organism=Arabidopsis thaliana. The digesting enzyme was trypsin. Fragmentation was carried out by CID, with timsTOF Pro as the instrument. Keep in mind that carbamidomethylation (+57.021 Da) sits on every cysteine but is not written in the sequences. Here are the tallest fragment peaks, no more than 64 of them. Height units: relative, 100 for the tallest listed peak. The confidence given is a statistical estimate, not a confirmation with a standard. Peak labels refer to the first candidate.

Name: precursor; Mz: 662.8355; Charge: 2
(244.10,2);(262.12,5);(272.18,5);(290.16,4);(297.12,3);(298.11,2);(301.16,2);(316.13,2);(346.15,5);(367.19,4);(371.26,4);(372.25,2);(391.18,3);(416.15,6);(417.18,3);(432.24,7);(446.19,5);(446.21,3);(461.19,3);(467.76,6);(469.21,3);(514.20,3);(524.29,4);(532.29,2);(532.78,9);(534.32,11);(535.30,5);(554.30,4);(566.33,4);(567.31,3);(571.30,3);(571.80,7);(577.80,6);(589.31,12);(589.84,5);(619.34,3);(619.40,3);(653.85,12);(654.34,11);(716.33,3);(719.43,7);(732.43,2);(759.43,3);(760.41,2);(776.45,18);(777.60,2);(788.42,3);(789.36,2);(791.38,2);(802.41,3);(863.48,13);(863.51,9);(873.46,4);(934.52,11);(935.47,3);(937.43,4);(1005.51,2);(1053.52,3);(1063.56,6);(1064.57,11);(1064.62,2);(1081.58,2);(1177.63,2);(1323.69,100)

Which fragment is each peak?
272.18: y2 +PR | 534.32: y4 +YV | 719.43: y6 +GK | 776.45: y7 +G | 863.48: y8 +S | 432.24: y8++ | 934.52: y9 +A | 467.76: y9++ | 1063.56: y10 +E | 532.29: y10++ | 589.31: y11++ +N | 262.12: b2 +FN | 791.38: b8 | 1053.52: b10 +YV | 759.43: y7-NH3 | 937.43: b9-NH3 | 469.21: b9-NH3++ | 653.85: prec-H2O++ | 654.34: prec-NH3++

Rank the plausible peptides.
FNEASGGKYVPR
Estimated confidence: very high, 99%

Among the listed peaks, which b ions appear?
b2, b8 and b10.

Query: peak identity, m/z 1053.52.
The peak at m/z 1053.52 is b10: the first 10 residues (FNEASGGKYV), charge 1+.

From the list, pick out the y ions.
y2, y4, y6, y7, y8, y9, y10 and y11.

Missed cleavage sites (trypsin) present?
1 skipped, after K8.